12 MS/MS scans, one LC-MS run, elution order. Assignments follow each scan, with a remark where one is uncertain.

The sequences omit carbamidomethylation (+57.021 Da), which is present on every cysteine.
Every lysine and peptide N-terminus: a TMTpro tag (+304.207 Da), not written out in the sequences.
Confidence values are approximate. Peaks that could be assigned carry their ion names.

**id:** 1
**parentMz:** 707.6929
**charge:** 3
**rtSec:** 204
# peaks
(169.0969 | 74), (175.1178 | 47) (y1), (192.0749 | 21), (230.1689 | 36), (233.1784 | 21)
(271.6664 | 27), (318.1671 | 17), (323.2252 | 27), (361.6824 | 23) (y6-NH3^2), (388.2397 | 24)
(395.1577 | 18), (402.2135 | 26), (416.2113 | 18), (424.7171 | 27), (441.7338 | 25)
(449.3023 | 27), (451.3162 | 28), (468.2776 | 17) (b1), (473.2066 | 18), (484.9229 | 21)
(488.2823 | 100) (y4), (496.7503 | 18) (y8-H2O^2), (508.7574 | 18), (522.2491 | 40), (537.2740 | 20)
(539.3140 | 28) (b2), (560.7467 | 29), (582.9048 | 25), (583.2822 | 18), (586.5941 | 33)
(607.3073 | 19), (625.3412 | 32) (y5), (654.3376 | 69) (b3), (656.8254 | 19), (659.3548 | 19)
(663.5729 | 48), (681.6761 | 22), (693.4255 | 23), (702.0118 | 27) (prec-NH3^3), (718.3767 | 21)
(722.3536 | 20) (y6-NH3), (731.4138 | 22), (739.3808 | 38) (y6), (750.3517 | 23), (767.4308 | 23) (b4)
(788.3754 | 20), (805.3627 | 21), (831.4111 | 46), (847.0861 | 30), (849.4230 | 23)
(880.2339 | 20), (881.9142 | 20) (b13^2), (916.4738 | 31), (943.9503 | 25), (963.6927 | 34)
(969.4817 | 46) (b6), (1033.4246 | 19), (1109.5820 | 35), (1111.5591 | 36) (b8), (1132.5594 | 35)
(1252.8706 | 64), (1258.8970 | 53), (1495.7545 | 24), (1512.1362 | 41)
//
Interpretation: YADLSDAAN(deam)RNHEALR
Confidence: 65%
Alternatives: YADLSDAANRN(deam)HEALR (20%)

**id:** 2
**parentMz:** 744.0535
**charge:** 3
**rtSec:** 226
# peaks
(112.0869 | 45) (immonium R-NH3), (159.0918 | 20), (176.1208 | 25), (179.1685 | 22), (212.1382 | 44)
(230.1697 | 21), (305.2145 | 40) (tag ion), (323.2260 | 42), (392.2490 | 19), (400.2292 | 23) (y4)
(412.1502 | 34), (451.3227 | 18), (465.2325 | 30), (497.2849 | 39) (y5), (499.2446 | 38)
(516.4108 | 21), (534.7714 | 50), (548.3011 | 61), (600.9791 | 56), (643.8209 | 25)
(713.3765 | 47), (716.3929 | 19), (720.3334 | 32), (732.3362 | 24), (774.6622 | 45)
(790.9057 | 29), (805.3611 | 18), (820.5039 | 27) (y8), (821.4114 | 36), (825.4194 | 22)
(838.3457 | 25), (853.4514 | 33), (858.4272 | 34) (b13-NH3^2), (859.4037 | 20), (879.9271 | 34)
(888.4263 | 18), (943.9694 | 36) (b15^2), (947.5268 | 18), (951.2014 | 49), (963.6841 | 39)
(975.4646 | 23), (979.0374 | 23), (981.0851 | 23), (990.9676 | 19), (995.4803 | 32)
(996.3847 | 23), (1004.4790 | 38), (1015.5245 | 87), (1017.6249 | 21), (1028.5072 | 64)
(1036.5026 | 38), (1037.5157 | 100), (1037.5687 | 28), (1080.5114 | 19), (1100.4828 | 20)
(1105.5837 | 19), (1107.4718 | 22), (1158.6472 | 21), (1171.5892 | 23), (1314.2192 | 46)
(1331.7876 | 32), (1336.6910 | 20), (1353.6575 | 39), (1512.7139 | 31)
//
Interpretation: NDGEESTDRTPLLPGAPR via the M+1 peak
Confidence: 60%
Alternatives: none found

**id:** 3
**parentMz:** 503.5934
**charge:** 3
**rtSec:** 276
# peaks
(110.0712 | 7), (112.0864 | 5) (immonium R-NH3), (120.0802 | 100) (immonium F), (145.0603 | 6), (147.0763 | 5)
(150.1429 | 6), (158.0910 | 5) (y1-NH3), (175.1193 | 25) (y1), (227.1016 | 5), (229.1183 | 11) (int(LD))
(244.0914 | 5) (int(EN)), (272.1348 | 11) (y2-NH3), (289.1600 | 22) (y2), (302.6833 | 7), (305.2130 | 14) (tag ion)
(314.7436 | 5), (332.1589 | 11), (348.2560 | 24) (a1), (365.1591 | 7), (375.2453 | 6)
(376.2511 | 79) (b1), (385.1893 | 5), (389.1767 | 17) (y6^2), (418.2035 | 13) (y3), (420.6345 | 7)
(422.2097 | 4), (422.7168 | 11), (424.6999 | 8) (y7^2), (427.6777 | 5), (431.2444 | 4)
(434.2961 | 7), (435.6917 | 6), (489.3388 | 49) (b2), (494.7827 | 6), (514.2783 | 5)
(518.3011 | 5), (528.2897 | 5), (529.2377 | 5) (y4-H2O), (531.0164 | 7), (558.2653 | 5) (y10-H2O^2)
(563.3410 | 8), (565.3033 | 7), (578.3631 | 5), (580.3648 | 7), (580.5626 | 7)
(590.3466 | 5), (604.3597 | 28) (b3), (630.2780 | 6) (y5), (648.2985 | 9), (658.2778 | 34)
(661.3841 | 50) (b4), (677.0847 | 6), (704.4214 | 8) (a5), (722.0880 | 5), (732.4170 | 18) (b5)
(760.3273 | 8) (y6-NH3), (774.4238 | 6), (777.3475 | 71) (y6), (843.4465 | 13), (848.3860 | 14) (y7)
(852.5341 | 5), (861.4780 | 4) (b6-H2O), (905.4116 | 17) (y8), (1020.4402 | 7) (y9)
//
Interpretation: ALDGAFT(-h2o)EENR
Confidence: 45%
Alternatives: ALDGAFTE(-h2o)ENR (35%)
Same sequence; the site is what is uncertain.

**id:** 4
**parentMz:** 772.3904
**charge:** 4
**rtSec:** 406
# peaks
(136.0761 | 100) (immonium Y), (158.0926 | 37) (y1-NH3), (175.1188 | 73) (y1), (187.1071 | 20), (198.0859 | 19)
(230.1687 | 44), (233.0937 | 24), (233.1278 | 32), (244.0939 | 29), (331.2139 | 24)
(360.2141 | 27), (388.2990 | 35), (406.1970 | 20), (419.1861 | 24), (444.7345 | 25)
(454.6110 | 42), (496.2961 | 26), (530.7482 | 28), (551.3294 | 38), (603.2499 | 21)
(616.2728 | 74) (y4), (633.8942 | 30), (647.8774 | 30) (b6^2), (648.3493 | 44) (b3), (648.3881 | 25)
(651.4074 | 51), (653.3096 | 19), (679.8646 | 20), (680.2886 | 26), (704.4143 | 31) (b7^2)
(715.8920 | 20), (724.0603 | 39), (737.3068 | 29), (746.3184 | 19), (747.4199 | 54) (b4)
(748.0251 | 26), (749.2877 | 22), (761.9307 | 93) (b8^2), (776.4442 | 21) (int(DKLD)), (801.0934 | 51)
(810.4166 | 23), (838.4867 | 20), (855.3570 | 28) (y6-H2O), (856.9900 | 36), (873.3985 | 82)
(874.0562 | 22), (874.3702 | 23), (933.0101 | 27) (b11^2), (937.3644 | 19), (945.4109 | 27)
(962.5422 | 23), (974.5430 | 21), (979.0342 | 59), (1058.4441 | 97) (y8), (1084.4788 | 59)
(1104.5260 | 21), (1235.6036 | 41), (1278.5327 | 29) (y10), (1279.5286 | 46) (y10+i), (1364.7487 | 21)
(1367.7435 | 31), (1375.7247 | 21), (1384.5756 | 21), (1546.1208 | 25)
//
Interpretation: VEDVDKLDQ(deam)RGYNAQEYYDR via the M+1 peak
Confidence: 85%
Alternatives: none found

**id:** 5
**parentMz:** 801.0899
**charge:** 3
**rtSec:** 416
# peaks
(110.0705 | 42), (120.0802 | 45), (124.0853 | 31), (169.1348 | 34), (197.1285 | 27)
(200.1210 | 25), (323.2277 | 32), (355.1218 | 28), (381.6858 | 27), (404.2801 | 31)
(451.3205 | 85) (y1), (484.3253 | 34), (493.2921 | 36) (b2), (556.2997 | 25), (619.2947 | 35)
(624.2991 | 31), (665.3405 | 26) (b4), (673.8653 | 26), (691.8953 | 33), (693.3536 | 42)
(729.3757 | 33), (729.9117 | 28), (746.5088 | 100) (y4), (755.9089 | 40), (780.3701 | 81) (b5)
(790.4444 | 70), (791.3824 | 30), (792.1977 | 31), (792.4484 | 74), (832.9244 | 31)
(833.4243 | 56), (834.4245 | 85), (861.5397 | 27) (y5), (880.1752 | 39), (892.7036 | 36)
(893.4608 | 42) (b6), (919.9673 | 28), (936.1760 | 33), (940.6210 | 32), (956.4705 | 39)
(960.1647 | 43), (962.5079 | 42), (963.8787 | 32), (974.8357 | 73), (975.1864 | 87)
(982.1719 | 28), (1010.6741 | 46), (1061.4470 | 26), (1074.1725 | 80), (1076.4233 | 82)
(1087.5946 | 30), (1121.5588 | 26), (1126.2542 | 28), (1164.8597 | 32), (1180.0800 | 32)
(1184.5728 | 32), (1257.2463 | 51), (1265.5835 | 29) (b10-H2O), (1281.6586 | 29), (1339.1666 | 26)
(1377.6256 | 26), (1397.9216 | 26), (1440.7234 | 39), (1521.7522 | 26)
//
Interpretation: TSN(deam)GDLSDSTVSADPVVK
Confidence: 85%
Alternatives: none found

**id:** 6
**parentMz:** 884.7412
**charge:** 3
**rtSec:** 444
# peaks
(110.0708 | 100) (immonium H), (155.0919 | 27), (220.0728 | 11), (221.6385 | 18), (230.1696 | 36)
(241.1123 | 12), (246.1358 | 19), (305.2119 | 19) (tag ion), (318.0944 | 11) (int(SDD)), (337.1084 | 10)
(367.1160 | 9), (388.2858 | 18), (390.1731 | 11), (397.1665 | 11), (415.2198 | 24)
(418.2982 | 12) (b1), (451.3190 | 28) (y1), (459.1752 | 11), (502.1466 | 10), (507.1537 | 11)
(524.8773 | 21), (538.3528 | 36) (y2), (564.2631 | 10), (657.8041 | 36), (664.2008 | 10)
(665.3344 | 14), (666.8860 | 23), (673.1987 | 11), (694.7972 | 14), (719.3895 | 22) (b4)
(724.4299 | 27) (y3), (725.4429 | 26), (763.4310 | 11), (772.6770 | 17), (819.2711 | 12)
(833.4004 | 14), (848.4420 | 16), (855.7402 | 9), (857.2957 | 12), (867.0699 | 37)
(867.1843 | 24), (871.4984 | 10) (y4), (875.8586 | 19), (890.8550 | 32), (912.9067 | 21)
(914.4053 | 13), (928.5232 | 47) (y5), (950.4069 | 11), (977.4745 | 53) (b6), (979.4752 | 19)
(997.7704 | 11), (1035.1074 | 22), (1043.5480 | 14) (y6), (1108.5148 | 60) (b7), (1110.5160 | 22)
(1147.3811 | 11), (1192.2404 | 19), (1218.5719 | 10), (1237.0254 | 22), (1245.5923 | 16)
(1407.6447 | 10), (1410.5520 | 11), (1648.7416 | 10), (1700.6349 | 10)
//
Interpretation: IEGDEEMHCSDDGFWSK via the M+2 peak
Confidence: 99%
Alternatives: none found

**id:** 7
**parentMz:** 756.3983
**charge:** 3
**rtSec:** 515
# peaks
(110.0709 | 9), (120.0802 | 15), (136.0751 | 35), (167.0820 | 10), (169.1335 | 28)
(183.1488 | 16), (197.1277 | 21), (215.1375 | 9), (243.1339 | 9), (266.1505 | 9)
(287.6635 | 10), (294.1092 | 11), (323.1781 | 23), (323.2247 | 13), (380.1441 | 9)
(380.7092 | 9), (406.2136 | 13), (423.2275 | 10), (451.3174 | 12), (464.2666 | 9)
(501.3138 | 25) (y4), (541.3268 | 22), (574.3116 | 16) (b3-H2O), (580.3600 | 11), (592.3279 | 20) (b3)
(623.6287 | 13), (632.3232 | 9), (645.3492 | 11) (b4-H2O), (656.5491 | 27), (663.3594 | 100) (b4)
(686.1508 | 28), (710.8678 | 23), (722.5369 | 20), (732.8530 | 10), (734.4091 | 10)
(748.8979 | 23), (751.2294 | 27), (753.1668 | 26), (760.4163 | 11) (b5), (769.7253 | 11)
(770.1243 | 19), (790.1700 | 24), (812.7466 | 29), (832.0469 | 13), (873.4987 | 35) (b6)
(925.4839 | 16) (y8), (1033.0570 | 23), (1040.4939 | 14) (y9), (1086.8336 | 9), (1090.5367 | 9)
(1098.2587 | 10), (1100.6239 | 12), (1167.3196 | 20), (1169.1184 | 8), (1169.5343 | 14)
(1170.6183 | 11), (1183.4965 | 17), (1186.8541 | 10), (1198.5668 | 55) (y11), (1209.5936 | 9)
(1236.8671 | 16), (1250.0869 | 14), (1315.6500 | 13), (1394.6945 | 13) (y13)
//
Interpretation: AESAPLPVSADDT(-h2o)PEVLNR
Confidence: 20%
Alternatives: AESAPLPVSADD(-h2o)TPEVLNR (10%); AESAPLPVSADDTPE(-h2o)VLNR (5%)
Same sequence; the site is what is uncertain.

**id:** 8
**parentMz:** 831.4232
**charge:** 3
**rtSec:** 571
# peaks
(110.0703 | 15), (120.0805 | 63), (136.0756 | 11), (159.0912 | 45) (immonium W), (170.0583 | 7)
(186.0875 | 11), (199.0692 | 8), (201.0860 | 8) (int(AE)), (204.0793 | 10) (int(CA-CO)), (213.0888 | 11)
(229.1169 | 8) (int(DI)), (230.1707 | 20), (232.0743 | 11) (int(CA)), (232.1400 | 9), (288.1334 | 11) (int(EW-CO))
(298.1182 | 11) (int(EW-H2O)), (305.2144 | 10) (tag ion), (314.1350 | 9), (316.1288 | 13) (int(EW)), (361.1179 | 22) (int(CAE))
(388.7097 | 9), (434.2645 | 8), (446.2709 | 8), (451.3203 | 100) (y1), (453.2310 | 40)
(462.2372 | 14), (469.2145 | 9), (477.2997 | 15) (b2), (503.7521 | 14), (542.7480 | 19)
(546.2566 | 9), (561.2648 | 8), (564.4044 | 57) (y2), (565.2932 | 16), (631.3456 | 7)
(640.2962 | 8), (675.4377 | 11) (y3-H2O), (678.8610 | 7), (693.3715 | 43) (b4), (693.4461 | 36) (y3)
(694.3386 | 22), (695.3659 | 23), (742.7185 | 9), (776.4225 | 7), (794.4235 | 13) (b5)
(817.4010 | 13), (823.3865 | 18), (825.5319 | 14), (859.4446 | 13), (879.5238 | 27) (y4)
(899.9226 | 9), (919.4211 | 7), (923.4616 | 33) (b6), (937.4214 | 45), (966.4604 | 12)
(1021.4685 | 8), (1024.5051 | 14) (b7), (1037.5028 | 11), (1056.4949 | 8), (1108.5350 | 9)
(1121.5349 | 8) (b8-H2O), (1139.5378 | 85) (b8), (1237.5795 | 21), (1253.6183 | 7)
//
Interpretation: TASETETDICAEWEIK via the M+1 peak
Confidence: 99%
Alternatives: none found

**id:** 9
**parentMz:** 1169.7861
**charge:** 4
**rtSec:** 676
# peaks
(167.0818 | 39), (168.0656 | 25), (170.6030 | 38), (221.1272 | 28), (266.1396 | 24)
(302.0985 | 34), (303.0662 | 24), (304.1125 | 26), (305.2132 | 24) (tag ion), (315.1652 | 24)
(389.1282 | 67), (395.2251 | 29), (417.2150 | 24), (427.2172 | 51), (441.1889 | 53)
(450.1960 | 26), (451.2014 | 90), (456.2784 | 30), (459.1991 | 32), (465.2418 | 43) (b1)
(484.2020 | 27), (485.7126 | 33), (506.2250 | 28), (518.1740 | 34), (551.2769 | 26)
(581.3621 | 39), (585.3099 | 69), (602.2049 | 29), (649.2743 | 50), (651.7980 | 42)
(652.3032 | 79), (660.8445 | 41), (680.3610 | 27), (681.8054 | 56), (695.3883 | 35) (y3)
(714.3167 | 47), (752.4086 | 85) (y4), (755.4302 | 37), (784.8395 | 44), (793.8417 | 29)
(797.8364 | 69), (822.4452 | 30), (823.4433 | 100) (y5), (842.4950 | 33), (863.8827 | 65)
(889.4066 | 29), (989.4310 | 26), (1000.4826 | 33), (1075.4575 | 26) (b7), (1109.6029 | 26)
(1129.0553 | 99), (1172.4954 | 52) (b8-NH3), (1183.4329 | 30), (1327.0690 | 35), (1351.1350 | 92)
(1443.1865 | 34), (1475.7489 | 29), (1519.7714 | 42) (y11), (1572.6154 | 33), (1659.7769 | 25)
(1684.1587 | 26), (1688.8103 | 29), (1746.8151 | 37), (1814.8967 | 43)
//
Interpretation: CSDYSASNLGEDSVPSPLDTNYSTSDSYTSPTFAGDEK via the M+3 peak
Confidence: 60%
Alternatives: none found

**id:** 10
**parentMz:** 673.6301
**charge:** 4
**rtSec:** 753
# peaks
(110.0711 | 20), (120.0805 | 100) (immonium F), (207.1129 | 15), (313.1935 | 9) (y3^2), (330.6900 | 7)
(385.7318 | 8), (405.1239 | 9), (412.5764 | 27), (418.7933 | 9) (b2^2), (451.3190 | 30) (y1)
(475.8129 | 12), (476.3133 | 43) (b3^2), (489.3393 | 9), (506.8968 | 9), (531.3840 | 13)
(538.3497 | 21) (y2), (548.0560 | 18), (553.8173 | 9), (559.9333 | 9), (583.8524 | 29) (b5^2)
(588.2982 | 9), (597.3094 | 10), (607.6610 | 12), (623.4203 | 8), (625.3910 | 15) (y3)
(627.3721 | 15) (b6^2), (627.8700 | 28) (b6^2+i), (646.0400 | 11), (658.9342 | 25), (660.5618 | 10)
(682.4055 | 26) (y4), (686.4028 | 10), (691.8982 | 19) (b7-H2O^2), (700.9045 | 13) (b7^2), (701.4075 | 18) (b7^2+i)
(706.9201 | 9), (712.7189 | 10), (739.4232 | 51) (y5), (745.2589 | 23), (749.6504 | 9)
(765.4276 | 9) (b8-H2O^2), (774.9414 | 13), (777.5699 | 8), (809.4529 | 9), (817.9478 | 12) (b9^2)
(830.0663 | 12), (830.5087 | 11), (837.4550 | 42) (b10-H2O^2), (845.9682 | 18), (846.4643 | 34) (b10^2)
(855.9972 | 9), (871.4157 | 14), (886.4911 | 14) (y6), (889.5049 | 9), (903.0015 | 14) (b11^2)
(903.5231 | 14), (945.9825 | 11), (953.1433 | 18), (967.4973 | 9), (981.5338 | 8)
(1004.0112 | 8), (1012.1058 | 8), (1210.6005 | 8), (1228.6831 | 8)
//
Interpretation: VKN(deam)SQSFFSGLFGGSSK via the M+1 peak
Confidence: 70%
Alternatives: VKNSQ(deam)SFFSGLFGGSSK via the M+1 peak (20%)

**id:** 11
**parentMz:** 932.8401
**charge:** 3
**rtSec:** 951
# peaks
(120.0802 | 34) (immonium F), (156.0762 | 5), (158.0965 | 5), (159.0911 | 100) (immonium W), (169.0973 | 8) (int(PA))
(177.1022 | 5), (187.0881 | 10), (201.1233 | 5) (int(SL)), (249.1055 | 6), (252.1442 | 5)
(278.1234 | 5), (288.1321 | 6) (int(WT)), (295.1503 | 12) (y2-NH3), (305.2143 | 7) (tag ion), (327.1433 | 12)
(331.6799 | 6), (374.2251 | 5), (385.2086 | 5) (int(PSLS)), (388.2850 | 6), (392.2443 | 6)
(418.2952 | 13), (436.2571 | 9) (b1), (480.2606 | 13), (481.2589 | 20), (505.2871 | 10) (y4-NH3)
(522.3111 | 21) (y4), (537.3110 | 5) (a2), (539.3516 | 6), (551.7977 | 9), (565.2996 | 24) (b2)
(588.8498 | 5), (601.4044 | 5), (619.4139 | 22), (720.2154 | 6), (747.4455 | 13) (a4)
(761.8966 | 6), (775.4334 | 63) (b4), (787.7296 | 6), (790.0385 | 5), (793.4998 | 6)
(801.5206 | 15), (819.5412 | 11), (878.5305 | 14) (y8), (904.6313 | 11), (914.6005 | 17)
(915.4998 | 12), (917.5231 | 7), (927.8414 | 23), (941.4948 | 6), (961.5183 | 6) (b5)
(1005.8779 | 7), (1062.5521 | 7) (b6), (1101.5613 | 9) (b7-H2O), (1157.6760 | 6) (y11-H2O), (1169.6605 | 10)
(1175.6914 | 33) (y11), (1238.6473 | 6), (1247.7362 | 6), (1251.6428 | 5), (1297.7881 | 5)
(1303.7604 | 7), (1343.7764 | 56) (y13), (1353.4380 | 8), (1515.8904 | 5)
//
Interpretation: MEPLWTGFWPAPSLSLGVPLHR via the M+1 peak
Confidence: 90%
Alternatives: none found

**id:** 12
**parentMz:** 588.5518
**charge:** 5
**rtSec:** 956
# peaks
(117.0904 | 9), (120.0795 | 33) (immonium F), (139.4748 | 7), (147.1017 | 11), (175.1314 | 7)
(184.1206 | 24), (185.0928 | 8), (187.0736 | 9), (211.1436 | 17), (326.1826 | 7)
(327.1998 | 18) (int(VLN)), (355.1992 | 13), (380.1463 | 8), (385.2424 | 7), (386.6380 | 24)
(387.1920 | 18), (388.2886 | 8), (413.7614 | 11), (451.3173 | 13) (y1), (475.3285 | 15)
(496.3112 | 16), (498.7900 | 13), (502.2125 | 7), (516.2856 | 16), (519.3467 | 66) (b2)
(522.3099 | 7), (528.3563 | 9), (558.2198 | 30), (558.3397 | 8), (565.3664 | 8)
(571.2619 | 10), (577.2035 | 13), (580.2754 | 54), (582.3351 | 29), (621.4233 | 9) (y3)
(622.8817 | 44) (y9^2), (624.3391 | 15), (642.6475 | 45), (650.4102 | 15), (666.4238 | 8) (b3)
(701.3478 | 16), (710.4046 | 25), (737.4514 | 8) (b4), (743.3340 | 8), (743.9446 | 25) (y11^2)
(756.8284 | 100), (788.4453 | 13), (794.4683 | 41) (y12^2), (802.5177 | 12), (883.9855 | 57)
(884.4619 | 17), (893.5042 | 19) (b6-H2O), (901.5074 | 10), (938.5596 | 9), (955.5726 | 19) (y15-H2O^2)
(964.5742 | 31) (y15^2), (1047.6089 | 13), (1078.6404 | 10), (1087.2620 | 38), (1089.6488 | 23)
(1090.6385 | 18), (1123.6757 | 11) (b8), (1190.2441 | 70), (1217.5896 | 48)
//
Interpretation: TLFASSVLNLTELAALRPDLGK via the M+1 peak
Confidence: 90%
Alternatives: none found

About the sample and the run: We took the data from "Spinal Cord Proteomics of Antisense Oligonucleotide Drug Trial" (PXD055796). organism=Homo sapiens. The enzyme used for digestion was trypsin. Note that the data were acquired on Orbitrap Astral with HCD fragmentation.